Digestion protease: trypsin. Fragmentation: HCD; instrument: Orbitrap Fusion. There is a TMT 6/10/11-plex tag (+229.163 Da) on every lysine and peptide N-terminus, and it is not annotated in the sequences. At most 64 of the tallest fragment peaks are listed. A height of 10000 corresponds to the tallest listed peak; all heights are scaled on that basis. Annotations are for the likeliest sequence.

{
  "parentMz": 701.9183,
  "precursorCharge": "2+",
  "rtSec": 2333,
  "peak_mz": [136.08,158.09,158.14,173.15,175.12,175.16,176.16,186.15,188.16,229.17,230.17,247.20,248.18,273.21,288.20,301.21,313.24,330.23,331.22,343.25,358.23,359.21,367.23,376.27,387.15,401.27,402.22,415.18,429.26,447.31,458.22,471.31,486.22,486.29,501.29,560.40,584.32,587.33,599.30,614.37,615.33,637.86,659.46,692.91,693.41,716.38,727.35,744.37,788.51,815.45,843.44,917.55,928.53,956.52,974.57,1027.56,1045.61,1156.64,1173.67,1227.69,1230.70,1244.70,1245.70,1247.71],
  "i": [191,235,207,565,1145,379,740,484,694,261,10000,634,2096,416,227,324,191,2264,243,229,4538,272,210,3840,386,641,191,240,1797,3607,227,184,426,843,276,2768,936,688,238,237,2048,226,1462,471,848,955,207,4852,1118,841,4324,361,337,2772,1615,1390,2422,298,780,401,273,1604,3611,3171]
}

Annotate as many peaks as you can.
y1 +K 376.27, y2 +A 447.31, y3 +I 560.40, y4 +V 659.46, y4^2 330.23, y5 +E 788.51, y6 +E 917.55, y7 +G 974.57, y8 +A 1045.61, b1 +Q 358.23, b2 +A 429.26, b3 +G 486.29, b4 +E 615.33, b5 +E 744.37, b6 +V 843.44, b7 +I 956.52, b8 +A 1027.56, b5-NH3 727.35, a2 401.27, a4 587.33, a5 716.38, a6 815.45, a7 928.53, p-H2O^2 692.91, internal AGEE 387.15, internal GEEV 415.18, whole tag 230.17

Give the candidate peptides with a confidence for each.
1. QAGEEVIAK | 99%

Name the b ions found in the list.
b1, b2, b3, b4, b5, b6, b7 and b8.

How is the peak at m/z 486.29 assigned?
For m/z 486.29, the assignment is b3: the first 3 residues (QAG), charge 1+.

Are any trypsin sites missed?
Zero.

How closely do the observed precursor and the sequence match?
We calculate m/z 701.9189, so the error is -0.9 ppm.